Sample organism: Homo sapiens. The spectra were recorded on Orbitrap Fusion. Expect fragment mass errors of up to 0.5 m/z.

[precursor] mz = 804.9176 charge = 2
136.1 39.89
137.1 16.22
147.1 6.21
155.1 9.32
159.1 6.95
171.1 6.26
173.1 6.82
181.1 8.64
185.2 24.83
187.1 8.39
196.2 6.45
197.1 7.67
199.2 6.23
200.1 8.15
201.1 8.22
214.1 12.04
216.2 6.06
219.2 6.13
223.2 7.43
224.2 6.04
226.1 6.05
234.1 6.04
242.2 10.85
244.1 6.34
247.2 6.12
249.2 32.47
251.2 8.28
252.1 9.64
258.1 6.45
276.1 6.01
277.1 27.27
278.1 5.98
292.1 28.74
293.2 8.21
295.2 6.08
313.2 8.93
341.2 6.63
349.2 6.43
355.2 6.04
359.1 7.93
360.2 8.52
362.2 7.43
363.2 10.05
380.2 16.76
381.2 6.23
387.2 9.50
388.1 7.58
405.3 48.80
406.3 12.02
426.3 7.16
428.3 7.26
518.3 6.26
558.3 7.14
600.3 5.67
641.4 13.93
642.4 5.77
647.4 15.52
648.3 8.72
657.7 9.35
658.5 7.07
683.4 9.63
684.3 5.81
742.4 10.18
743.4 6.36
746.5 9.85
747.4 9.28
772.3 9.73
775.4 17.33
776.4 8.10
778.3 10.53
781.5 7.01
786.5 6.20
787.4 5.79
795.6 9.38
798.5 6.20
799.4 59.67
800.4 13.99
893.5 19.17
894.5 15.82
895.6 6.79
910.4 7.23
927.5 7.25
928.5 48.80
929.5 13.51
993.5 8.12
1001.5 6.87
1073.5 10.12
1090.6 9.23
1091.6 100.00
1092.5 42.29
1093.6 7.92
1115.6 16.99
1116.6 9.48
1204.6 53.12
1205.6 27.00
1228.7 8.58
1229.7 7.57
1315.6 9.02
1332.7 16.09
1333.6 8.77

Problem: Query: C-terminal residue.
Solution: The residue is arginine (R).

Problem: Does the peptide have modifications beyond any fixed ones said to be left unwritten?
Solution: Yes, modified as follows: a heavy SILAC label on R13.

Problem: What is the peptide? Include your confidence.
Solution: IYQIYEGTSQIQR(+10)
ID confidence: 0.99

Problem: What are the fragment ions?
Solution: 136.1 is Y immonium | 185.2 is y1 | 249.2 is a2 | 277.1 is b2 | 295.2 is y2-H2O | 313.2 is y2 | 387.2 is b3-H2O | 405.3 is b3 | 406.3 is b3 isotope | 426.3 is y3 | 518.3 is b4 | 641.4 is y5 | 642.4 is y5 isotope | 742.4 is y6 | 743.4 is y6 isotope | 781.5 is y7-H2O | 799.4 is y7 | 800.4 is y7 isotope | 910.4 is y8-H2O | 928.5 is y8 | 929.5 is y8 isotope | 1073.5 is y9-H2O | 1091.6 is y9 | 1092.5 is y9 isotope | 1204.6 is y10 | 1205.6 is y10 isotope | 1315.6 is y11-NH3 | 1332.7 is y11 | 1333.6 is y11 isotope

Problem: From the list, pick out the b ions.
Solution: b2, b3 and b4.

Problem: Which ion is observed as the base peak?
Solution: The ion at m/z 1091.6 is y9, corresponding to the last 9 residues (YEGTSQIQR), charge 1+.